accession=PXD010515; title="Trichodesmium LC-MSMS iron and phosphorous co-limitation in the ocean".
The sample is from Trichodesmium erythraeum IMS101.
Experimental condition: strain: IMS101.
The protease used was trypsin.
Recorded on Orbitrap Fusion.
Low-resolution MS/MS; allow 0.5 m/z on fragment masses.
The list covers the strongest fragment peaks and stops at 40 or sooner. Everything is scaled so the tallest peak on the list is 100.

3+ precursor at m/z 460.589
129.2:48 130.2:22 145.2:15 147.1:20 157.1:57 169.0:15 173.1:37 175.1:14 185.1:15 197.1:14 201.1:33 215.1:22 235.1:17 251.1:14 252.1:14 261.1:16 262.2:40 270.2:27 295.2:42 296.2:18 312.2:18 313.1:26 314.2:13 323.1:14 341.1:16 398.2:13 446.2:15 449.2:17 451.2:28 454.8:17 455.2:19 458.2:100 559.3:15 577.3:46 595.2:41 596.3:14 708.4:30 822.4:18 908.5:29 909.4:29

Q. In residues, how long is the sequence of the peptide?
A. Residues: 13.

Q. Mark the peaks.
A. 147.1 y1+ | 169.0 b2-H2O+ | 262.2 y2+ | 270.2 b3-H2O+ | 341.1 b4-H2O+ | 458.2 y4+ | 559.3 b6+ | 595.2 y5+ | 596.3 y5+ isotope | 708.4 y6+ | 908.5 y8+

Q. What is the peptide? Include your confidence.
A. EGTAISLIHPVDK [99%]

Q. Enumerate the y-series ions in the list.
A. y1, y2, y4, y5, y6 and y8.

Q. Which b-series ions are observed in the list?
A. b6.

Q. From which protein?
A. RNA helicase (Tery_3732, Q10Y86), residues 346 to 358.